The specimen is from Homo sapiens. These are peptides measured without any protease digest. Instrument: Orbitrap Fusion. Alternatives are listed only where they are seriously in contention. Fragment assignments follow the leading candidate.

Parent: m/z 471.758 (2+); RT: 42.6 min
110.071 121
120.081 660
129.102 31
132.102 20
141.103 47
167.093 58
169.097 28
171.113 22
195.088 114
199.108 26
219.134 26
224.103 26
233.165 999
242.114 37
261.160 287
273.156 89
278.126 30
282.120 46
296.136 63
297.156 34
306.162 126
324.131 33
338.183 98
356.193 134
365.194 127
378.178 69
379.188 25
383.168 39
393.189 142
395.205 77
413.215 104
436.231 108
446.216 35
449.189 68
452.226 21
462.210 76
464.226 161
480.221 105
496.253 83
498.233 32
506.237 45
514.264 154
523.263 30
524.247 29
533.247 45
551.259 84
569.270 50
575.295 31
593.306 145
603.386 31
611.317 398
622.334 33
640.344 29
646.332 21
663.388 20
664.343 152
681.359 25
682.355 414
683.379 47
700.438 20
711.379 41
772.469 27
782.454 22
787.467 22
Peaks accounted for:
- 132.10: y1
- 219.13: y2
- 356.19: y3
- 413.22: y4
- 514.26: y5
- 611.32: y6
- 306.16: y6^2
- 682.36: y7
- 261.16: b2
- 338.18: y3-18
- 395.21: y4-18
- 496.25: y5-18
- 593.31: y6-18
- 297.16: y6-18^2
- 664.34: y7-18
- 233.17: a2
- 141.10: int. AP-28
- 167.09: int. GH-28
- 169.10: int. AP
- 171.11: int. PT-28
- 195.09: int. GH
- 199.11: int. PT
- 278.13: int. TGH-18
- 282.12: int. GHS
- 296.14: int. TGH
- 383.17: int. TGHS
- 393.19: int. PTGH
- 480.22: int. PTGHS
- 110.07: imm(H)
- 120.08: imm(F)
Call: FIAPTGHSL (99%)
Modifications: none | Formula: C44H67N11O12 | Cleavages seen: 7 of 8 | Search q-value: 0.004 | Neutral mass: 941.501 Da